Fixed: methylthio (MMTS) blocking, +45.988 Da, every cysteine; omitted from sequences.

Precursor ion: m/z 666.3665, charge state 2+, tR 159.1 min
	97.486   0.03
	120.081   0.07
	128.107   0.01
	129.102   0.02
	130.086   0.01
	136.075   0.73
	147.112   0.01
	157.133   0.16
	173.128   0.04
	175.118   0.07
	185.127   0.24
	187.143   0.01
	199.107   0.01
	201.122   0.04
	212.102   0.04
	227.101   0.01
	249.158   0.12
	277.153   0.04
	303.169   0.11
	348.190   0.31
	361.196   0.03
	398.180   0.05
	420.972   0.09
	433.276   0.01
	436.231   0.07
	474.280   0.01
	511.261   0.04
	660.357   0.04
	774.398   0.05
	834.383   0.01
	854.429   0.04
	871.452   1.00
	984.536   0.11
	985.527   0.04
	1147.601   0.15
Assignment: ALYIPNWIWR
Conf.: almost certain
Formula: C67H94N16O13
Calculated mass: 1330.7186 Da
Precursor mass error: -0.1 ppm
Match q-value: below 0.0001
From protein: ER lumen protein-retaining receptor (ERD2, P18414)
Precursor neutral mass: 1330.718 Da
Fragment ions:
mz,ion
175.118,y1
361.196,y2
474.280,y3
660.357,y4
774.398,y5
871.452,y6
436.231,y6++
984.536,y7
1147.601,y8
185.127,b2
348.190,b3
854.429,y6-NH3
157.133,a2
212.102,int(PN)
249.158,int(LY-CO)
277.153,int(LY)
398.180,int(PNW)
511.261,int(IPNW)
136.075,imm(Y)

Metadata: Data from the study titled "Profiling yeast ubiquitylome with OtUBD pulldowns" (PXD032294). The sample was obtained from Saccharomyces cerevisiae. Sample details: material: whole cell lysate, affinity pulldown eluate; medium: YPD; time: mid-exponential phase. The proteins had been digested by trypsin. Instrument: Q Exactive.